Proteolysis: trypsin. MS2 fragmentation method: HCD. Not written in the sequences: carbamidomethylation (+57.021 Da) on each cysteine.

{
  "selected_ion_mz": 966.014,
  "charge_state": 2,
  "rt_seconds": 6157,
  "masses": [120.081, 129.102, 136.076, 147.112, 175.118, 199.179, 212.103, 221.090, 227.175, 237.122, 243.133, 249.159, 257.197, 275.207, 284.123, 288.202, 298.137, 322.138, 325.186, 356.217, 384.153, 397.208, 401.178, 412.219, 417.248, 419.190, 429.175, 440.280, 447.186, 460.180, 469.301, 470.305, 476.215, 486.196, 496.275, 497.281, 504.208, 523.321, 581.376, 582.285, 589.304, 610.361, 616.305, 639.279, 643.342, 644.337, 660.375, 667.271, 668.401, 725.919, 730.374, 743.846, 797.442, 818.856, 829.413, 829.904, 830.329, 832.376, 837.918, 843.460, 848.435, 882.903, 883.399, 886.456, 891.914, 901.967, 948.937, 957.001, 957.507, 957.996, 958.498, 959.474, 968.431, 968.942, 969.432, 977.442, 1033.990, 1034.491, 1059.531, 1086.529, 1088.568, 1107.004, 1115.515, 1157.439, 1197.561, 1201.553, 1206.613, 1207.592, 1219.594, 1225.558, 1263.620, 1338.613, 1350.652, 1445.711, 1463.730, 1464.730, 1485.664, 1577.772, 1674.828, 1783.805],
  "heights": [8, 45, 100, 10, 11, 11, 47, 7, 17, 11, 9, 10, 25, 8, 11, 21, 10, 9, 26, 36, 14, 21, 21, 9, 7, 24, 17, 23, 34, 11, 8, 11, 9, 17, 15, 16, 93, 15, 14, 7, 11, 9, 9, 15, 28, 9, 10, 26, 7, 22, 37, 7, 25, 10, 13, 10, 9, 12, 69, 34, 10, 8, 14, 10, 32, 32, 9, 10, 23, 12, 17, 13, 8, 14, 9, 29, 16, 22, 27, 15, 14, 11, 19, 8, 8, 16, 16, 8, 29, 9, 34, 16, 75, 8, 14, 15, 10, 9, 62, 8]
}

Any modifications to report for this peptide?
No, nothing to report.

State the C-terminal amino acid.
Arginine, written R.

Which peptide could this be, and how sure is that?
1. KKPNISGFTDISPEELR (confident)

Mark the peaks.
immonium F 120.08, y1 175.12, b2 257.20, y2 288.20, internal PNI 325.19, internal PNIS 412.22, y3 417.25, b5 581.38, internal PNISGF 616.31, y5 643.34, b6 668.40, y6 730.37, y15-NH3²⁺ 829.41, y15²⁺ 837.92, y7 843.46, y16²⁺ 901.97, precursor-H2O²⁺ 957.00, precursor-NH3²⁺ 957.51, y8 958.50, y9 1059.53, b10 1088.57, y10 1206.61, y11 1263.62, y12 1350.65, y13-H2O 1445.71, y13 1463.73, y13 M+1 1464.73, y14 1577.77, y15 1674.83

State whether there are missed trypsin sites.
The missed-cleavage count is 1, with no cut after K1.